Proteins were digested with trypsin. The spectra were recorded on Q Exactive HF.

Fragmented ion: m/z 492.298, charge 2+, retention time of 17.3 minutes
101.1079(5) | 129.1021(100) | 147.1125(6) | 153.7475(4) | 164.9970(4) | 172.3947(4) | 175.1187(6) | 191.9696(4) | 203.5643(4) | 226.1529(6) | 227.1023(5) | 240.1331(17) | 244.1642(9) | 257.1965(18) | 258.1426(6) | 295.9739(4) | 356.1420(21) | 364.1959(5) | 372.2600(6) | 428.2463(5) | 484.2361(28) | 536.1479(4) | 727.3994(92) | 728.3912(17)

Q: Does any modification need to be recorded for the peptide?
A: Nope.

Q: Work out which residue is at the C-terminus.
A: Lysine (K).

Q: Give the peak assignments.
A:
y1: 147.1125
y2: 244.1642
y3: 372.2600
y6: 727.3994
y6^2+: 364.1959
y7^2+: 428.2463
b2: 257.1965
y1-H2O: 129.1021
y2-H2O: 226.1529
a1: 101.1079
PEE internal: 356.1420
KPEE internal: 484.2361

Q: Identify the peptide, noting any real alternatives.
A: KKPEEKPK (prob. 99%)

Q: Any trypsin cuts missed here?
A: It contains 1, located after K1.